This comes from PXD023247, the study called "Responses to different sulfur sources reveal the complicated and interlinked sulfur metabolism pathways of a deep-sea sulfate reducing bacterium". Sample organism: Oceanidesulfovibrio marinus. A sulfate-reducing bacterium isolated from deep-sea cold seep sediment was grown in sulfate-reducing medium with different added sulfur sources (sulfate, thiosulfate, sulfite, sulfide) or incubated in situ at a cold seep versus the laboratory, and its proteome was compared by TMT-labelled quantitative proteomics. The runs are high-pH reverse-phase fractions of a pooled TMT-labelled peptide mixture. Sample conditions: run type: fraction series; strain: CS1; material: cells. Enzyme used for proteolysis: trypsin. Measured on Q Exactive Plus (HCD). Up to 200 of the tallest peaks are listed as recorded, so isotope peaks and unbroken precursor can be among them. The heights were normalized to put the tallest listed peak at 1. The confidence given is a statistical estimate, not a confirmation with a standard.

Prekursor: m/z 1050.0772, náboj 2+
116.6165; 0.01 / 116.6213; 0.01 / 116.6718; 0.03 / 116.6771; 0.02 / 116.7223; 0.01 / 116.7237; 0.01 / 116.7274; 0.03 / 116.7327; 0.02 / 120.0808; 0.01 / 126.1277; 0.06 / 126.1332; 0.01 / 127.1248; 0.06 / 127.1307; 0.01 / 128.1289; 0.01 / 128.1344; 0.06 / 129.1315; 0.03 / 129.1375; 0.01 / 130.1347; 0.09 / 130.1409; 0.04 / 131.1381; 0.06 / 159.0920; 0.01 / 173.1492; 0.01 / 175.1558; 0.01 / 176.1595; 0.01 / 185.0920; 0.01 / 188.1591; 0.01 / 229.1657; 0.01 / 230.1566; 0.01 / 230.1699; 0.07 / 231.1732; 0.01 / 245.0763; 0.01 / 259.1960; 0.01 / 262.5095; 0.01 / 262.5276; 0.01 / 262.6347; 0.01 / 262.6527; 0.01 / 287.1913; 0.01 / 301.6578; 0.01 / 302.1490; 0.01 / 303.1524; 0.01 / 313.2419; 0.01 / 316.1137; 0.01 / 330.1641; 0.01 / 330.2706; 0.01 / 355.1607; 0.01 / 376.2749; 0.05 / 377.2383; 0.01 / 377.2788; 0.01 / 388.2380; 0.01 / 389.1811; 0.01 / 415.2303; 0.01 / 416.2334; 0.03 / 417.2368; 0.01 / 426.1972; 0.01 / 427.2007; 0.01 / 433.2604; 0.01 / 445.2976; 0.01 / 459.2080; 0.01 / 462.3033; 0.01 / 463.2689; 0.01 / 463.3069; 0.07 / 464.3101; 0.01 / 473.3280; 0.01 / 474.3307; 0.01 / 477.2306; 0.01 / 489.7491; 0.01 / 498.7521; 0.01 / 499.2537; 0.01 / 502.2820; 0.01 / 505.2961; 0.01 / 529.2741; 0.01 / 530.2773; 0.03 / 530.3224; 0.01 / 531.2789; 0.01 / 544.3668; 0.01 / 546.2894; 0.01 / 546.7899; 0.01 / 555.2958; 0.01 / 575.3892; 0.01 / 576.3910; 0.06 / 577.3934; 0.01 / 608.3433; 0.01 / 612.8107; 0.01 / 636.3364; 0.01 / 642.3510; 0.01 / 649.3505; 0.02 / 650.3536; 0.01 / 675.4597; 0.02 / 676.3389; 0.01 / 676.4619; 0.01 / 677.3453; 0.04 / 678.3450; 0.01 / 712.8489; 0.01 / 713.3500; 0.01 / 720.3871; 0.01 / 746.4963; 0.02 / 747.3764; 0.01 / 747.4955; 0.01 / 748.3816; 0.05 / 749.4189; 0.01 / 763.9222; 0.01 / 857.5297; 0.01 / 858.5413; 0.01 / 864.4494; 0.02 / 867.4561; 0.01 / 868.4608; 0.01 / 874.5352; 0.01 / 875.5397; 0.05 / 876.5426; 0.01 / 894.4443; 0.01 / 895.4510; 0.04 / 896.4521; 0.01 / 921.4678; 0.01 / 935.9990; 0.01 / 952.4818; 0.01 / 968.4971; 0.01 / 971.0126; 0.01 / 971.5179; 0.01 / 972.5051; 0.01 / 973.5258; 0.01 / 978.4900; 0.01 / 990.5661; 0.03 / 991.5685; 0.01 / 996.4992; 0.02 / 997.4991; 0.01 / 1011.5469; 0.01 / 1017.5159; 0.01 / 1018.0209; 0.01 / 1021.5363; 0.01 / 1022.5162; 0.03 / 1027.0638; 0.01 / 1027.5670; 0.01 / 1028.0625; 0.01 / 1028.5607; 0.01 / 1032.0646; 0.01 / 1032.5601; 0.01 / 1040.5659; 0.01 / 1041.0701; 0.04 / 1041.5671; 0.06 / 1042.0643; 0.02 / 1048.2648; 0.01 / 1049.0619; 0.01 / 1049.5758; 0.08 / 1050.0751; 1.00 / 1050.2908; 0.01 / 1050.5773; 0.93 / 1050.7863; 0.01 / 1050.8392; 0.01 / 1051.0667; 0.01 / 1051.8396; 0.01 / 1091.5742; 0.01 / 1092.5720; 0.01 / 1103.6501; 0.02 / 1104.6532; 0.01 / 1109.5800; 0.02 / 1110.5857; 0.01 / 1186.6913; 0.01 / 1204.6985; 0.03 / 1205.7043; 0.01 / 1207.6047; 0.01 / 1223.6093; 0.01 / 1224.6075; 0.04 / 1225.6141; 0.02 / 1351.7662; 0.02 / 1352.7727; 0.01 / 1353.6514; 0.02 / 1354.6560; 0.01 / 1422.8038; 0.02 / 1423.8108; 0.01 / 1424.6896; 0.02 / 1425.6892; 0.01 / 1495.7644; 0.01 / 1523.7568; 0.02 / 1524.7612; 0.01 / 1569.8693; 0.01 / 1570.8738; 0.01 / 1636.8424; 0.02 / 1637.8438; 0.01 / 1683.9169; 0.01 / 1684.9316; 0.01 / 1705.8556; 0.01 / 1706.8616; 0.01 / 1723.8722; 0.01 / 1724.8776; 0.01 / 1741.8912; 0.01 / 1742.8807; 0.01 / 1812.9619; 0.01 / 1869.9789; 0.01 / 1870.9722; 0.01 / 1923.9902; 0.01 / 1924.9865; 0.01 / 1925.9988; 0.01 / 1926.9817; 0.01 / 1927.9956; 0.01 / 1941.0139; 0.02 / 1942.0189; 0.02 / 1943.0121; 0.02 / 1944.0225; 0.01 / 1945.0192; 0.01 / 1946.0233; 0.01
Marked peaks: 376.27: y1+; 463.31: y2+; 576.39: y3+; 675.46: y4+; 746.50: y5+; 875.54: y6+; 990.57: y7+; 1103.65: y8+; 1204.70: y9+; 1351.77: y10+; 1422.80: y11+; 1569.87: y12+; 1683.92: y13+; 1812.96: y14+; 287.19: b1+; 416.23: b2+; 530.28: b3+; 677.35: b4+; 748.38: b5+; 895.45: b6+; 996.50: b7+; 1109.58: b8+; 1224.61: b9+; 1353.65: b10+; 1424.69: b11+; 1523.76: b12+; 1636.84: b13+; 1723.87: b14+; 445.30: y2-H2O+; 857.53: y6-H2O+; 1186.69: y9-H2O+; 978.49: b7-H2O+; 1091.57: b8-H2O+; 1705.86: b14-H2O+; 259.20: a1+; 388.24: a2+; 502.28: a3+; 649.35: a4+; 720.39: a5+; 867.46: a6+; 968.50: a7+; 1495.76: a12+; 1041.07: prec-H2O++; 1041.57: prec-NH3++; 1050.08: prec++; 245.08: int(DE); 316.11: int(DEA); 330.16: int(TID); 459.21: int(TIDE); 477.23: int(FTID); 120.08: imm. F; 230.17: whole tag; 126.13: reporter; 126.13: reporter; 127.12: reporter; 127.13: reporter; 128.13: reporter; 128.13: reporter; 129.13: reporter; 129.14: reporter; 130.13: reporter; 130.14: reporter; 131.14: reporter; 231.17: whole tag iso1; 377.28: y1+ iso1; 417.24: b2+ iso1; 464.31: y2+ iso1; 531.28: b3+ iso1; 577.39: y3+ iso1; 650.35: a4+ iso1; 676.46: y4+ iso1; 678.35: b4+ iso1; 747.50: y5+ iso1; 868.46: a6+ iso1; 876.54: y6+ iso1; 896.45: b6+ iso1; 991.57: y7+ iso1; 997.50: b7+ iso1; 1042.06: prec-NH3++ iso1; 1050.58: prec++ iso1; 1092.57: b8-H2O+ iso1; 1104.65: y8+ iso1; 1110.59: b8+ iso1; 1205.70: y9+ iso1; 1225.61: b9+ iso1; 1352.77: y10+ iso1; 1354.66: b10+ iso1; 1423.81: y11+ iso1; 1425.69: b11+ iso1; 1524.76: b12+ iso1; 1570.87: y12+ iso1; 1637.84: b13+ iso1; 1684.93: y13+ iso1; 1706.86: b14-H2O+ iso1; 1724.88: b14+ iso1
Interpretation: [TMT6plex]-GENFAFTIDEAVLSK[TMT6plex]
Chance of being right: 99%
Close rivals: none
Mass error: +2.2 ppm
Bonds covered: 14 of 14
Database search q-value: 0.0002
Protein match: Large ribosomal subunit protein bL25 (rplY, A0A6P1ZMI1)
Protein's organism: Oceanidesulfovibrio marinus
Measured neutral mass: 2098.140 Da